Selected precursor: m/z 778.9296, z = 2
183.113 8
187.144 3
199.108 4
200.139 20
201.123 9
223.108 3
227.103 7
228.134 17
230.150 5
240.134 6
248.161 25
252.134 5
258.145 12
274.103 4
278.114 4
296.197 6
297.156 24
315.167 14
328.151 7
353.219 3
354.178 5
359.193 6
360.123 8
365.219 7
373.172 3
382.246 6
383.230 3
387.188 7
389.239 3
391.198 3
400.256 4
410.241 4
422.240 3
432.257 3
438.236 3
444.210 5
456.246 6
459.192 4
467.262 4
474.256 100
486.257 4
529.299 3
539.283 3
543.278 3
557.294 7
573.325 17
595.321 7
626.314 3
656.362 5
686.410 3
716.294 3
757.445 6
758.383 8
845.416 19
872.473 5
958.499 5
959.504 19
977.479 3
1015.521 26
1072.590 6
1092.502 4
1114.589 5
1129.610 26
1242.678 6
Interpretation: GGLSIGLSDAIVPETK
Reliability: very strong
Formula: C68H117N17O24 | Calculated monoisotopic mass: 1555.8457 Da | Explained intensity: 66% | Bond coverage: 11 of 15 | Organism: Chlorobaculum tepidum | Precursor neutral mass: 1555.845 Da | Stretches of unproven order: G1-L3, P13-E14, T15-K16
Fragment matches: int. LS-H2O = 183.113, int. PE-CO = 199.108, a3 = 200.139, int. LS = 201.123, int. PE = 227.103, b3 = 228.134, y2-H2O = 230.150, int. GLS-H2O = 240.134, y2 = 248.161, int. GLS = 258.145, int. SDA = 274.103, b4-H2O = 297.156, b4 = 315.167, int. PET = 328.151, y3-H2O = 359.193, int. GLSD = 373.172, int. LSDA = 387.188, b5-H2O = 410.241, y4-H2O = 456.246, b6-H2O = 467.262, y4 = 474.256, y5 = 573.325, y13-H2O++ = 656.362, y6 = 686.410, y7 = 757.445, y8 = 872.473, y9 = 959.504, y10 = 1072.590, y11 = 1129.610

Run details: The sample originates from Chlorobaculum tepidum TLS. The sample: material: whole cell lysate; time: 20 hours post incubation. Digested with trypsin. Fragmentation | HCD.